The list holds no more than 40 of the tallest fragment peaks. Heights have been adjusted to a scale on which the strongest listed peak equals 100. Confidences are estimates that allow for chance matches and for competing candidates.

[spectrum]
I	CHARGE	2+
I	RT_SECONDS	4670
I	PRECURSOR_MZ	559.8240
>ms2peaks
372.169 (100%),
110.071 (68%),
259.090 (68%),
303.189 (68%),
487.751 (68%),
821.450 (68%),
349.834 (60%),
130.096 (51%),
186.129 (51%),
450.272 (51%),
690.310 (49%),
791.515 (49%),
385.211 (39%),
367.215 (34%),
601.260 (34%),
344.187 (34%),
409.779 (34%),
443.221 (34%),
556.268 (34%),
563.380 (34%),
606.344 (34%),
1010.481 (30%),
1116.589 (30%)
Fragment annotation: y4+ (450.272), y7+ (821.450)
Top hit: IAIEEIFGVK [tentative]
Precursor neutral mass: 1117.633 Da

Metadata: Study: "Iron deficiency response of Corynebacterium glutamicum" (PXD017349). Organism of origin: Corynebacterium glutamicum ATCC 13032. The sample: strain: ATCC 13032; genotype: wild type; material: cells; medium: glucose minimal medium; time: late exponential phase; treatment: regular iron; dose: 36 µM iron. Enzymatic digestion was performed using trypsin. Measurements were performed with TripleTOF 6600 as the instrument.